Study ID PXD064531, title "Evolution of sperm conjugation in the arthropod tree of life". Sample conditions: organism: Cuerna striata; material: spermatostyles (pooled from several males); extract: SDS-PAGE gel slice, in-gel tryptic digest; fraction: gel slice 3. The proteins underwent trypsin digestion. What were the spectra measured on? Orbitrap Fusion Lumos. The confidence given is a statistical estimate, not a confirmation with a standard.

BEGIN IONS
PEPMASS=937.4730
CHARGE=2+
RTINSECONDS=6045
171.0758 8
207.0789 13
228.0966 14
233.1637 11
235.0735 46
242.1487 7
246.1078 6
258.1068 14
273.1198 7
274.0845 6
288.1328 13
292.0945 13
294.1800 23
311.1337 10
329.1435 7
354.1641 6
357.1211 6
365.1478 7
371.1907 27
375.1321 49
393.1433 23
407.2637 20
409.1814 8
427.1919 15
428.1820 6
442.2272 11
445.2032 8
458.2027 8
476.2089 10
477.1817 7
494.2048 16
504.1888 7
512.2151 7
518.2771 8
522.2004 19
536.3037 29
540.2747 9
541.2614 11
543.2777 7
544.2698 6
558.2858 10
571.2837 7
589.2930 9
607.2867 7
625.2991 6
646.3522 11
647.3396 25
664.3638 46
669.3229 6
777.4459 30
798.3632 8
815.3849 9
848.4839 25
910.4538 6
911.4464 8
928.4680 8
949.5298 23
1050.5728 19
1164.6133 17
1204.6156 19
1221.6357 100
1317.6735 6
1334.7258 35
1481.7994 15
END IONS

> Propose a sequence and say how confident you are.
M[Oxidation]SGTFIGNTTAIQELFK, secure, 99%

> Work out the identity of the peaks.
b2-CH4SO at 171.0758, a2 at 207.0789, b3-CH4SO at 228.0966, b2 at 235.0735, internal IQ at 242.1487, internal SGT at 246.1078, internal QE at 258.1068, internal GNT at 273.1198, b3-H2O at 274.0845, b3 at 292.0945, y2 at 294.1800, b4-CH4SO at 329.1435, a4 at 365.1478, internal IQE at 371.1907, b4-H2O at 375.1321, b4 at 393.1433, y3 at 407.2637, internal AIQE at 442.2272, b5-CH4SO at 476.2089, b5-H2O at 522.2004, y4 at 536.3037, b6-CH4SO at 589.2930, y5-H2O at 646.3522, y5-NH3 at 647.3396, y5 at 664.3638, y6 at 777.4459, y7 at 848.4839, precursor-H2O(2+) at 928.4680, y8 at 949.5298, y9 at 1050.5728, y10 at 1164.6133, y11-NH3 at 1204.6156, y11 at 1221.6357, y12 at 1334.7258, y13 at 1481.7994

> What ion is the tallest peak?
m/z 1221.6357 is due to y11, that is, the last 11 residues (GNTTAIQELFK), charge 1+.

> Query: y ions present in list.
y2, y3, y4, y5, y6, y7, y8, y9, y10, y11, y12 and y13.

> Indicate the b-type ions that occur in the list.
b2, b3 and b4.